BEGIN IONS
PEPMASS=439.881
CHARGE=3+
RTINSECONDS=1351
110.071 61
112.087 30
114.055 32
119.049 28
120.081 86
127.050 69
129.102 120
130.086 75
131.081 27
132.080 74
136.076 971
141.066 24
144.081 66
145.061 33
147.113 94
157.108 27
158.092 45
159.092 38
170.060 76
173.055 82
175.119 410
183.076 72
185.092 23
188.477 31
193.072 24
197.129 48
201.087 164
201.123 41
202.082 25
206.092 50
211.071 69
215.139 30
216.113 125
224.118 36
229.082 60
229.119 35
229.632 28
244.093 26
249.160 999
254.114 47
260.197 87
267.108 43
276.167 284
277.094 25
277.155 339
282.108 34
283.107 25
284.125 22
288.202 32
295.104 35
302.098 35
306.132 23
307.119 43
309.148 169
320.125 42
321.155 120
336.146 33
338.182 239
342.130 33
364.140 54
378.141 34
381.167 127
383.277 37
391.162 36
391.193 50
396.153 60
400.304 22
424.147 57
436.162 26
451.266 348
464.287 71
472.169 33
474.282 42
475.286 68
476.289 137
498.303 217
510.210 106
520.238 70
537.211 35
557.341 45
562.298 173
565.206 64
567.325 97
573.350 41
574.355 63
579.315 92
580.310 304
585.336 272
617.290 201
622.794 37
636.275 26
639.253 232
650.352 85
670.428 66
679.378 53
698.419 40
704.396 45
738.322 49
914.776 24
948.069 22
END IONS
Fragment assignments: H immonium at 110.071, R-NH3 immonium at 112.087, Y immonium at 136.076, y1-H2O at 157.108, y1-NH3 at 158.092, W immonium at 159.092, y1 at 175.119, a1 at 216.113, y2-NH3 at 321.155, y2 at 338.182, HEE-H2O internal at 378.141, b2 at 381.167, HEE internal at 396.153, y3 at 451.266, b3 at 510.210, y4-H2O at 562.298, y4 at 580.310, b4 at 639.253, y5 at 679.378, b5 at 738.322
Sequence: (+57.02)-WHEEVEIYR
Estimated probability: 0.40
Alternative assignments: WH(+57.02)EEVEIYR - 0.35

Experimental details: Biological source: Homo sapiens. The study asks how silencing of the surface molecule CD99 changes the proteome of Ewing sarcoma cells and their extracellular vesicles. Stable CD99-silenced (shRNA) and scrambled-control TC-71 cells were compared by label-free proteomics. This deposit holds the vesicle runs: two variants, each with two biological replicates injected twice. Experimental condition: strain: TC-71; material: extracellular vesicles from cell culture medium; health: Ewing sarcoma; medium: IMDM with 10% vesicle-depleted fetal bovine serum; time: 24 h conditioning; extract: RIPA lysate, tryptic digest. The proteins were cleaved with trypsin. Acquired on Q Exactive.